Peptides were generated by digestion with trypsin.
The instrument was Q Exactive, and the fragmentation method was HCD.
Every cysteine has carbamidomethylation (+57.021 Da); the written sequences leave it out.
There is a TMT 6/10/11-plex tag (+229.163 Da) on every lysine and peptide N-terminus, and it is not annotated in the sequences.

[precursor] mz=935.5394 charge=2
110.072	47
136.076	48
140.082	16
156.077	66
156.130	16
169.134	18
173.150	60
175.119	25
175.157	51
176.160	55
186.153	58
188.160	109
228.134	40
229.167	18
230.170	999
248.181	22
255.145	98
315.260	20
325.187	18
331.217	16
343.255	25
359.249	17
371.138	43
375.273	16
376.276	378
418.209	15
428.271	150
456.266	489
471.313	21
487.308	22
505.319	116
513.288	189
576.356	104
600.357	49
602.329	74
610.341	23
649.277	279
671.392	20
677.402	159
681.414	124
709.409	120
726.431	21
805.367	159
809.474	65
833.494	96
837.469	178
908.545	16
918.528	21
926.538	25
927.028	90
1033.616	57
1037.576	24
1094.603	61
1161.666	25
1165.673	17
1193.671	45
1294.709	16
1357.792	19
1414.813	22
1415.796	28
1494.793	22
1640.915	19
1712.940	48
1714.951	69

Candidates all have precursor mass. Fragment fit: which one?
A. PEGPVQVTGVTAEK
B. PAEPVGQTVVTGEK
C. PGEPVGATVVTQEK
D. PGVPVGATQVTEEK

A, that is, PEGPVQVTGVTAEK.

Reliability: 0.99
Peaks accounted for:
m/z 230.17: tag ion
m/z 456.27: b2
m/z 376.28: y1
m/z 513.29: b3
m/z 837.47: b6
m/z 677.40: y4
m/z 428.27: a2
m/z 681.41: a5
m/z 709.41: b5
m/z 505.32: y2
m/z 576.36: y3
m/z 833.49: y6
m/z 927.03: p-NH3^2
m/z 809.47: a6
m/z 1094.60: b9
m/z 1033.62: y8
m/z 1193.67: b10
m/z 228.13: internal VQ
m/z 1161.67: y9
m/z 926.54: p-H2O^2
m/z 1037.58: b8
m/z 610.34: b4
m/z 1494.79: b13
m/z 1414.81: y12
m/z 487.31: y2-H2O
m/z 918.53: b7-H2O
m/z 1357.79: y11
m/z 325.19: internal PVQ
m/z 1165.67: a10
m/z 359.25: y1-NH3